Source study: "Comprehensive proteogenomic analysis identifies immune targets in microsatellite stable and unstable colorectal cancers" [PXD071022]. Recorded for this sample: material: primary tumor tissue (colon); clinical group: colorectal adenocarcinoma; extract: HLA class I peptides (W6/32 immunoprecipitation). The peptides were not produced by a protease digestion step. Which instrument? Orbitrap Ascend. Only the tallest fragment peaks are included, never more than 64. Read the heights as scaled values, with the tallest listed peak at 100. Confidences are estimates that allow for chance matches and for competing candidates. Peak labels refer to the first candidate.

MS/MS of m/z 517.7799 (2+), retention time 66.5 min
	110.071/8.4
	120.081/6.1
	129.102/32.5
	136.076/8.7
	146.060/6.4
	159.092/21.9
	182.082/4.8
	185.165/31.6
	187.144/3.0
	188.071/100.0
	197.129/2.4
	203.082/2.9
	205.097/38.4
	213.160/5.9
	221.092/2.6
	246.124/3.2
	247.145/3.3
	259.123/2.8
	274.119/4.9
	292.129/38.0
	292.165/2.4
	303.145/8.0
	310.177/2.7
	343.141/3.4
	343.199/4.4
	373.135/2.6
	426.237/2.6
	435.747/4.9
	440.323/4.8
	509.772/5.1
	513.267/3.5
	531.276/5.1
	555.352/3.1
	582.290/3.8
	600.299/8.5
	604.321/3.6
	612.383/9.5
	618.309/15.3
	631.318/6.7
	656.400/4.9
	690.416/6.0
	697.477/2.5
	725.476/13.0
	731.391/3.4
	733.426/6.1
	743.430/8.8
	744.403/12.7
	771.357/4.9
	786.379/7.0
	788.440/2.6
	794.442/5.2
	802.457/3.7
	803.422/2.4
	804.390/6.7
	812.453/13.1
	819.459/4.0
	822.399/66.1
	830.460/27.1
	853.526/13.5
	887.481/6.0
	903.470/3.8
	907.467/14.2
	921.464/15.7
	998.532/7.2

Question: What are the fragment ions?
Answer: {"y1": 205.097, "y2": 292.129, "y7": 822.399, "y8": 921.464, "b2": 213.160, "b4": 440.323, "b5": 555.352, "b6": 656.400, "b7": 743.430, "b8": 830.460, "y2-H2O": 274.119, "y7-H2O": 804.390, "b8-H2O": 812.453, "a2": 185.165, "internal-KVD": 343.199, "imm. W": 159.092}

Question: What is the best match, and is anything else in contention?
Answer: LVKVDTSSW (prob. 99%)
Looks chimeric with: KYLSGIAHF (2+, m/z 518.29): b2 292.165, y2 303.145, y6 631.318, b7 733.426, y7 744.403, y8 907.467